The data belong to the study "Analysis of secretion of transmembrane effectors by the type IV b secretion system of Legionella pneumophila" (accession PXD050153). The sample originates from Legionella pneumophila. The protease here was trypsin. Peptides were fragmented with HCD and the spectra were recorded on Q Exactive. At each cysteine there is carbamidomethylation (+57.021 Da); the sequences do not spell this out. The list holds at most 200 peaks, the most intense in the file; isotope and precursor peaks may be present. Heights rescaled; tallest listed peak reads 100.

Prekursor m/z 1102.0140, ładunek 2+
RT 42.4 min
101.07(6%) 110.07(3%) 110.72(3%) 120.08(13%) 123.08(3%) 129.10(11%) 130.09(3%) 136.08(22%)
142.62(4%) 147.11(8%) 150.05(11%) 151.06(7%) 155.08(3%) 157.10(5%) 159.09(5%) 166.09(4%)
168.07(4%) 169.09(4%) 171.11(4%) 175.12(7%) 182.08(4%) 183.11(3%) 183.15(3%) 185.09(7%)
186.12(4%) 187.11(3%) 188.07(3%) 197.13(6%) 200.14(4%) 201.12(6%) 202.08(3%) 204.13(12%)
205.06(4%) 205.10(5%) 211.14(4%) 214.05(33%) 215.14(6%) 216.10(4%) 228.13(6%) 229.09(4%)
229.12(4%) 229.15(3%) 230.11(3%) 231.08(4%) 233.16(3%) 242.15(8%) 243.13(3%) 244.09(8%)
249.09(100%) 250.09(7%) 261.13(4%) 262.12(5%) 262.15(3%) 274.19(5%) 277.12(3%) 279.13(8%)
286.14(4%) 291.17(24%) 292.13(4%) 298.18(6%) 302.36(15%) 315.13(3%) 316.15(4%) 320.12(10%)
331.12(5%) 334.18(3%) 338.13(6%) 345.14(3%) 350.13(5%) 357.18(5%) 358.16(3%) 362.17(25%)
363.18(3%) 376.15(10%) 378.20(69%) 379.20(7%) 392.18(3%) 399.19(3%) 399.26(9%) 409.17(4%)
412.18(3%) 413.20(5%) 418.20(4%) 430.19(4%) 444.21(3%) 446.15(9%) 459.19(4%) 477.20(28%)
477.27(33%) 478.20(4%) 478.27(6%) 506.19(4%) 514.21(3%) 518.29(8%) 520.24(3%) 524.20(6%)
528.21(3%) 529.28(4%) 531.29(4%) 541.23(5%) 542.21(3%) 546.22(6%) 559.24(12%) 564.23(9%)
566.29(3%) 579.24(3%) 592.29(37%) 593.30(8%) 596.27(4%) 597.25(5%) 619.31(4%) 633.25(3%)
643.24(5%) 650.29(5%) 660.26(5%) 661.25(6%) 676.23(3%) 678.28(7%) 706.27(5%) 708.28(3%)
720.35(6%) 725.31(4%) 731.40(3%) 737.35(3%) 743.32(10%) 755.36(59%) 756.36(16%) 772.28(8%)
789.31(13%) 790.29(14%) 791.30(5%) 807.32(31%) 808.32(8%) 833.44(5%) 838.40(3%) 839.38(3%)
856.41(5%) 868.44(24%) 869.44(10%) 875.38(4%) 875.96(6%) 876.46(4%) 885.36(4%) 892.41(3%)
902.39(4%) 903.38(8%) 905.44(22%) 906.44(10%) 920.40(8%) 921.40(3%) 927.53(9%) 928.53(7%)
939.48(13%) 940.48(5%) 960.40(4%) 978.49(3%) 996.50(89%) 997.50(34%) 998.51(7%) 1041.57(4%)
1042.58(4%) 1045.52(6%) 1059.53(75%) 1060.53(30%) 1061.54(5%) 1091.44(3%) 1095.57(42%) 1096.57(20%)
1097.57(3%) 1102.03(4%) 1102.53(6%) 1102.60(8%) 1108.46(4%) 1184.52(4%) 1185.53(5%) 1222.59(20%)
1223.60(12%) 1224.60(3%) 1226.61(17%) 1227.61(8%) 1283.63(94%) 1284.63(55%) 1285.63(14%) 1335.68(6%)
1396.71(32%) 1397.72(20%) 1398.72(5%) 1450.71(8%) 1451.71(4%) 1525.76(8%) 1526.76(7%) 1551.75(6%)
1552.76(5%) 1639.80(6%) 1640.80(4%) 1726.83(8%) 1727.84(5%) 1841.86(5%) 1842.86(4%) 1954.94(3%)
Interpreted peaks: 147.11 y1, 204.13 y2, 291.17 y3, 378.20 y4, 477.27 y5, 592.29 y6, 755.36 y7, 868.44 y8, 939.48 y9, 996.50 y10, 1095.57 y11, 1226.61 y12, 1283.63 y13, 1396.71 y14, 1525.76 y15, 1639.80 y16, 1726.83 y17, 1841.86 y18, 1954.94 y19, 249.09 b2, 362.17 b3, 477.20 b4, 564.23 b5, 678.28 b6, 807.32 b7, 920.40 b8, 1108.46 b10, 129.10 y1-H2O, 130.09 y1-NH3, 186.12 y2-H2O, 187.11 y2-NH3, 737.35 y7-H2O, 978.49 y10-H2O, 185.09 b2-CH4SO, 231.08 b2-H2O, 298.18 b3-CH4SO, 413.20 b4-CH4SO, 459.19 b4-H2O, 546.22 b5-H2O, 660.26 b6-H2O, 661.25 b6-NH3, 743.32 b7-CH4SO, 789.31 b7-H2O, 790.29 b7-NH3, 856.41 b8-CH4SO, 902.39 b8-H2O, 903.38 b8-NH3, 960.40 b9-NH3, 1091.44 b10-NH3, 334.18 a3, 892.41 a8, 157.10 VG internal, 171.11 IG internal, 201.12 ID-CO internal, 202.08 SN internal, 215.14 EI-CO internal, 216.10 NE-CO internal, 228.13 VGA internal, 229.12 ID internal, 242.15 GAI internal, 243.13 EI internal, 244.09 NE internal, 261.13 M[+15.9949]I internal, 316.15 IDS internal, 331.12 SNE internal, 357.18 NEI internal, 376.15 M[+15.9949]ID internal, 392.18 IYD internal, 430.19 IDSN internal, 444.21 SNEI internal, 446.15 DSNE internal, 136.08 imm Y, 250.09 b2 13C, 363.18 b3 13C, 379.20 y4 13C, 478.20 b4 13C, 478.27 y5 13C, 593.30 y6 13C, 756.36 y7 13C, 791.30 b7-NH3 13C, 808.32 b7 13C, 869.44 y8 13C, 921.40 b8 13C, 940.48 y9 13C, 997.50 y10 13C, 998.51 y10 13C2, 1096.57 y11 13C, 1097.57 y11 13C2, 1227.61 y12 13C, 1284.63 y13 13C, 1285.63 y13 13C2, 1397.72 y14 13C, 1398.72 y14 13C2, 1526.76 y15 13C, 1640.80 y16 13C, 1727.84 y17 13C, 1842.86 y18 13C
Ranked matches:
  TM[+15.9949]IDSNEIGMVGAIYDVSSGK	0.99
Calculated monoisotopic mass: 2202.0184 Da | Error: -2.3 ppm | Neutral mass: 2202.013 Da | Residues the ladder does not order: T1-M2